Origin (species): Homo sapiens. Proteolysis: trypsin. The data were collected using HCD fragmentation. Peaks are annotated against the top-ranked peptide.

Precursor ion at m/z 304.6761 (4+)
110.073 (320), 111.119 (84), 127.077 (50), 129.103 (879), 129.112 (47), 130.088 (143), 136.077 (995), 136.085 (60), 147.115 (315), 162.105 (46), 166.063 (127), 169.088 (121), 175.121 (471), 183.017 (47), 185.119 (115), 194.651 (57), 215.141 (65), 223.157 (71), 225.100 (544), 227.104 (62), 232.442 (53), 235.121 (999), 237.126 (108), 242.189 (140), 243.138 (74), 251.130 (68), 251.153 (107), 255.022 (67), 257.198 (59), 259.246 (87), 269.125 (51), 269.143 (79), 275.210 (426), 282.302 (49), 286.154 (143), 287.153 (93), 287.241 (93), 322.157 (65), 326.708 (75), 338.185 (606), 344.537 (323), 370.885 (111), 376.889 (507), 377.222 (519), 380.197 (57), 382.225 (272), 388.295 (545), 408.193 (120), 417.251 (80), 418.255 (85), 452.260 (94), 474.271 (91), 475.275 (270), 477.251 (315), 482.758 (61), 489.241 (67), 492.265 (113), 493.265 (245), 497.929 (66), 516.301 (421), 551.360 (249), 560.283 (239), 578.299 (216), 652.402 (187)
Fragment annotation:
147.12: y1
275.21: y2
388.30: y3
194.65: y3++
551.36: y4
652.40: y5
326.71: y5++
516.30: y8++
344.54: y8+++
376.89: y9+++
322.16: b3
129.10: y1-H2O
130.09: y1-NH3
257.20: y2-H2O
382.23: y6-H2O++
380.20: internal HIE
477.25: internal PHIE
578.30: internal PHIET
110.07: Imm-H
136.08: Imm-Y
377.22: y9+++ M+1
Sequences that fit:
1. SPHIETYLKK, almost certain
PTMs: none | Chemical formula: C56H90N14O16 | Calculated mass: 1214.6659 Da | Matched intensity: 52% | Bonds covered: 8 of 9 | Source protein: Nucleolar GTP-binding protein 2 (GNL2, Q13823) | Organism: Homo sapiens | Measured neutral mass: 1214.675 Da | Stretches of unproven order: I4-E5